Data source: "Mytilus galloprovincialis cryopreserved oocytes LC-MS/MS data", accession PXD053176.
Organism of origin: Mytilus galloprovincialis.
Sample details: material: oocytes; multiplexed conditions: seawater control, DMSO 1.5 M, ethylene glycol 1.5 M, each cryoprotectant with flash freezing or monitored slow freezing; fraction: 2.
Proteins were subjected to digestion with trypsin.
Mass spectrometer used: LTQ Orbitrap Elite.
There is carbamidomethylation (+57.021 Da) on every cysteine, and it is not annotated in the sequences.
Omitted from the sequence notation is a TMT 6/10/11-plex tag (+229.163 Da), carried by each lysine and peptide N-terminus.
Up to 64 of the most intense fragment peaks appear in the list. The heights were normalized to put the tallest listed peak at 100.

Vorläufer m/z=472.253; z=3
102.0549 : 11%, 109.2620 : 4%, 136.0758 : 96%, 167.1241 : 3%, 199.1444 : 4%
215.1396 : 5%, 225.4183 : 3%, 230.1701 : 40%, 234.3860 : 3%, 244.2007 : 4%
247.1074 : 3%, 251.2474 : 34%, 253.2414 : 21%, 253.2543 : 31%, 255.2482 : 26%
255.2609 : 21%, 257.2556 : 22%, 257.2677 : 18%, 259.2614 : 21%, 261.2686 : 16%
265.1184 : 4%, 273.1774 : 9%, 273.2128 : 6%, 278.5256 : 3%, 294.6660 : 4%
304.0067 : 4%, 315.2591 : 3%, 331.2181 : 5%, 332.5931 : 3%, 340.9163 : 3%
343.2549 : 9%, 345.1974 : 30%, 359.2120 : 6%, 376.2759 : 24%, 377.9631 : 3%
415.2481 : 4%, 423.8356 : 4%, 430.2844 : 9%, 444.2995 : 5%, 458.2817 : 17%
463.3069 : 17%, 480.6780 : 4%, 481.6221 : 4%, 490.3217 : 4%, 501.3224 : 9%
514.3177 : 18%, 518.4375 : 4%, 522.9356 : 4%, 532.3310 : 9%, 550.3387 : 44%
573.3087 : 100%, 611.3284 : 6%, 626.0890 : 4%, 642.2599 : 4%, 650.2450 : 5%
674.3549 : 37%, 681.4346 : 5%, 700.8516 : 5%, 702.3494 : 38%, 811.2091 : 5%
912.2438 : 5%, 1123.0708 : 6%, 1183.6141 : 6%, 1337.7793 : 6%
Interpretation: DIDEYSSK
ID confidence: very strong
Close rivals: none close
Modified residues: only the fixed ones
Calculated monoisotopic mass: 1413.7393 Da
Share of listed intensity explained: 53%
Bond coverage: 7 of 7
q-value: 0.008
Source protein: Uncharacterized protein (MGAL_10B019598, A0A8B6FN32)
Protein positions: 273-280
Protein's organism: Mytilus galloprovincialis
Annotation:
102.0549 : 11% immonium E, 109.2620 : 4% unassigned, 136.0758 : 96% immonium Y, 167.1241 : 3% unassigned, 199.1444 : 4% unassigned
215.1396 : 5% unassigned, 225.4183 : 3% unassigned, 230.1701 : 40% whole tag, 234.3860 : 3% unassigned, 244.2007 : 4% unassigned
247.1074 : 3% unassigned, 251.2474 : 34% unassigned, 253.2414 : 21% unassigned, 253.2543 : 31% unassigned, 255.2482 : 26% unassigned
255.2609 : 21% unassigned, 257.2556 : 22% unassigned, 257.2677 : 18% unassigned, 259.2614 : 21% unassigned, 261.2686 : 16% unassigned
265.1184 : 4% unassigned, 273.1774 : 9% unassigned, 273.2128 : 6% unassigned, 278.5256 : 3% unassigned, 294.6660 : 4% unassigned
304.0067 : 4% unassigned, 315.2591 : 3% unassigned, 331.2181 : 5% unassigned, 332.5931 : 3% unassigned, 340.9163 : 3% unassigned
343.2549 : 9% unassigned, 345.1974 : 30% b1, 359.2120 : 6% unassigned, 376.2759 : 24% y1, 377.9631 : 3% unassigned
415.2481 : 4% unassigned, 423.8356 : 4% unassigned, 430.2844 : 9% a2, 444.2995 : 5% unassigned, 458.2817 : 17% b2
463.3069 : 17% y2, 480.6780 : 4% unassigned, 481.6221 : 4% unassigned, 490.3217 : 4% unassigned, 501.3224 : 9% unassigned
514.3177 : 18% unassigned, 518.4375 : 4% unassigned, 522.9356 : 4% unassigned, 532.3310 : 9% y3-H2O, 550.3387 : 44% y3
573.3087 : 100% b3, 611.3284 : 6% unassigned, 626.0890 : 4% unassigned, 642.2599 : 4% unassigned, 650.2450 : 5% unassigned
674.3549 : 37% a4, 681.4346 : 5% unassigned, 700.8516 : 5% unassigned, 702.3494 : 38% b4, 811.2091 : 5% unassigned
912.2438 : 5% unassigned, 1123.0708 : 6% unassigned, 1183.6141 : 6% unassigned, 1337.7793 : 6% unassigned